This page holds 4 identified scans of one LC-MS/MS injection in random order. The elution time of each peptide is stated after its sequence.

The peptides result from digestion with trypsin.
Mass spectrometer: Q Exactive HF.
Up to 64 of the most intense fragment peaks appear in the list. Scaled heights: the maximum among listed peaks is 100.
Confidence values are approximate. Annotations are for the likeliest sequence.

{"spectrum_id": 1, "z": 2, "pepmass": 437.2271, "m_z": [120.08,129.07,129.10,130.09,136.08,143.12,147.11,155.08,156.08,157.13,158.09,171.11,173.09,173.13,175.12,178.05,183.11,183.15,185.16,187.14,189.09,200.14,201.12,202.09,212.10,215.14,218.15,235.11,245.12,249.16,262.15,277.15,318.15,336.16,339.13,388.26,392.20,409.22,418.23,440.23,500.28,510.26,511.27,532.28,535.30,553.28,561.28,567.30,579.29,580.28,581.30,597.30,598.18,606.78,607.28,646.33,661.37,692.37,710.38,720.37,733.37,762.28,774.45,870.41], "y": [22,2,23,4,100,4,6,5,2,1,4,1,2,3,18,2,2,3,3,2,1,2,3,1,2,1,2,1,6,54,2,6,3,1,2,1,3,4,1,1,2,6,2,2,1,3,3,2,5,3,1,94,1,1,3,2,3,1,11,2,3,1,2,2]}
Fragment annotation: y1+ = 175.12 | y2+ = 262.15 | y3+ = 409.22 | y4+ = 510.26 | y5+ = 597.30 | y6+ = 710.38 | b2+ = 277.15 | y1-NH3+ = 158.09 | y2-NH3+ = 245.12 | y3-NH3+ = 392.20 | y5-H2O+ = 579.29 | y6-H2O+ = 692.37 | a2+ = 249.16 | internal IS-CO = 173.13 | internal IS-H2O = 183.11 | internal ST = 189.09 | internal IS = 201.12 | internal FS = 235.11 | internal STF-H2O = 318.15 | internal STF = 336.16 | F immonium = 120.08 | Y immonium = 136.08
Candidate: YISTFSR - 99%
Recorded at 27.2 min

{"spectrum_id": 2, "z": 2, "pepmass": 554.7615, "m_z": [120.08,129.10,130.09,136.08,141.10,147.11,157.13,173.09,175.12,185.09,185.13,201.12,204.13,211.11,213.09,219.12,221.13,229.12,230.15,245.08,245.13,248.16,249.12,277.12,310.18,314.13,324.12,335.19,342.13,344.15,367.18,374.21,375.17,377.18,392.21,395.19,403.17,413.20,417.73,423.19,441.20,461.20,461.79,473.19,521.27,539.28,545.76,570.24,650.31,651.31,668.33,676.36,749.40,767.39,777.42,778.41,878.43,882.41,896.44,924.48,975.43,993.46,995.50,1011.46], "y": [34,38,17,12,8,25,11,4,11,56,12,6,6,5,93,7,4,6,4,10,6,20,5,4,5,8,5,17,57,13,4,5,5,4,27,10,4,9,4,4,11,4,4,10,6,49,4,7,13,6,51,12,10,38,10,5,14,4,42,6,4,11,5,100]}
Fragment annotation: y1+ = 147.11 | y2+ = 248.16 | y3+ = 335.19 | y4+ = 392.21 | y5+ = 539.28 | y6+ = 668.33 | y7+ = 767.39 | y8+ = 896.44 | y9+ = 1011.46 | b2+ = 213.09 | b3+ = 342.13 | b4+ = 441.20 | b5+ = 570.24 | y1-H2O+ = 129.10 | y1-NH3+ = 130.09 | y2-H2O+ = 230.15 | y5-H2O+ = 521.27 | y6-H2O+ = 650.31 | y8-H2O+ = 878.43 | y9-H2O+ = 993.46 | b3-H2O+ = 324.12 | b4-H2O+ = 423.19 | a2+ = 185.09 | a3+ = 314.13 | a4+ = 413.20 | p-H2O++ = 545.76 | internal EV-CO = 201.12 | internal EV-H2O = 211.11 | internal EV = 229.12 | internal DE = 245.08 | internal EF-CO = 249.12 | internal EF = 277.12 | internal DEV = 344.15 | internal DEVE = 473.19 | F immonium = 120.08
Candidate: PDEVEFGSTK - 99%
Recorded at 33.5 min

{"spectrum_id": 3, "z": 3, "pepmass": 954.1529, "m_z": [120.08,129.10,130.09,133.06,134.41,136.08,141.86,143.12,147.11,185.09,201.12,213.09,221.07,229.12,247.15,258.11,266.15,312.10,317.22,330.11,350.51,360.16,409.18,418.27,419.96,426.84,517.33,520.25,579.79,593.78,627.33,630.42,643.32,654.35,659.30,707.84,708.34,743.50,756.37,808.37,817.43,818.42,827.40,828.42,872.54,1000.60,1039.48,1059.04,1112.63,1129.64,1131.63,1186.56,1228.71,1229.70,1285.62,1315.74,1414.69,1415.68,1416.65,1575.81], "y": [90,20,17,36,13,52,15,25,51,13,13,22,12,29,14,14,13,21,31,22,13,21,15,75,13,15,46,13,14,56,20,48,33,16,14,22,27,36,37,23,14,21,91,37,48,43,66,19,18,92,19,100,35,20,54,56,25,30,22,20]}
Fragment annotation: y1+ = 147.11 | y3+ = 317.22 | y4+ = 418.27 | y5+ = 517.33 | y6+ = 630.42 | y7+ = 743.50 | y8+ = 872.54 | y9+ = 1000.60 | y10+ = 1129.64 | y11+ = 1228.71 | y12+ = 1315.74 | y14+ = 1575.81 | b6+ = 627.33 | b7+ = 756.37 | b8+ = 827.40 | b10+ = 1039.48 | b10++ = 520.25 | b11+ = 1186.56 | b11++ = 593.78 | b12+ = 1285.62 | b12++ = 643.32 | b13+ = 1414.69 | b13++ = 707.84 | y1-H2O+ = 129.10 | y1-NH3+ = 130.09 | y4-NH3++ = 201.12 | y10-NH3+ = 1112.63 | internal PD-CO = 185.09 | internal PD = 213.09 | internal VE = 229.12 | internal FV = 247.15 | internal EQ = 258.11 | internal PDF = 360.16 | F immonium = 120.08 | Y immonium = 136.08 | b13++ iso1 = 708.34
Candidate: YAAIHAEAPDFVEMSVEQEILVTGIK - 99%
Recorded at 116.8 min

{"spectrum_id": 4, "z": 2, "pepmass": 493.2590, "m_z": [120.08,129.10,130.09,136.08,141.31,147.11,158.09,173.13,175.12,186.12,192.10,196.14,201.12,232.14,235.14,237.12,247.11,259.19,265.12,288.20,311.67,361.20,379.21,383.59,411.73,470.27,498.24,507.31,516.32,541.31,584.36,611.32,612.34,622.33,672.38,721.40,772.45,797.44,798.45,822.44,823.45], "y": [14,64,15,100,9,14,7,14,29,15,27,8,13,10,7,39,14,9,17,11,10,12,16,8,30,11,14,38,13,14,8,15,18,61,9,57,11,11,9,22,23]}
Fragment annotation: y1+ = 175.12 | y2+ = 232.14 | y3+ = 379.21 | y4+ = 507.31 | y5+ = 622.33 | y5++ = 311.67 | y6+ = 721.40 | y6++ = 361.20 | y7+ = 822.44 | y7++ = 411.73 | b2+ = 265.12 | y1-NH3+ = 158.09 | b2-H2O+ = 247.11 | a2+ = 237.12 | internal TV-CO = 173.13 | internal TV = 201.12 | F immonium = 120.08 | Y immonium = 136.08 | y7+ iso1 = 823.45
Candidate: YTVDKFGR - 99%
Recorded at 21.4 min